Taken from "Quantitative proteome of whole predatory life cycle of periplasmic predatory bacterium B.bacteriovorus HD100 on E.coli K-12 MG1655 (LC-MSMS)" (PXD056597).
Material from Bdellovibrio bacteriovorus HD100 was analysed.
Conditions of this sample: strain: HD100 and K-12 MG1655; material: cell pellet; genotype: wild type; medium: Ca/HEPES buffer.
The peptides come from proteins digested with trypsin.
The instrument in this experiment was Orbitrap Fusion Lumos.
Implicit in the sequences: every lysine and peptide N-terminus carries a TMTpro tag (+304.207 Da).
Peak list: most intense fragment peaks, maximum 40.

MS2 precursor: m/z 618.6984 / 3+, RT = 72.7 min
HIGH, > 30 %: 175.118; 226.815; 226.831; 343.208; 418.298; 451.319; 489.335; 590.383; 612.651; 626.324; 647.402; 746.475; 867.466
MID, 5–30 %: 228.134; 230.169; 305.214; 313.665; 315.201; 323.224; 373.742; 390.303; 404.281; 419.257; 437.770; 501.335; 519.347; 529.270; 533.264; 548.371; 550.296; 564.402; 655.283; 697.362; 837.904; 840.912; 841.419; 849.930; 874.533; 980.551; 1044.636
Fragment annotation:
175.118,y1 +R
343.208,y3 +PA
529.270,y5 +AD
626.324,y6 +P
313.665,y6^2+
697.362,y7 +A
867.466,y9 +GL
980.551,y10 +L
418.298,b1 +L
519.347,b2 +T
647.402,b3 +Q
746.475,b4 +V
874.533,b5 +Q
1044.636,b7 +LG
501.335,b2-H2O
390.303,a1
228.134,QV internal
305.214,intact tag
Best hit: LTQVQLGLAPADPAR
Conf.: very strong, 99%
Alternative assignments: none found
Formula: C76[13C]7H141N21[15N]2O24
Calculated mass: 1853.0695 Da
Explained intensity: 51%
Bond coverage: 12 of 14
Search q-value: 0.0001
Protein's organism: Bdellovibrio bacteriovorus
Order not fixed by the main ion series: A11-D12, P13-A14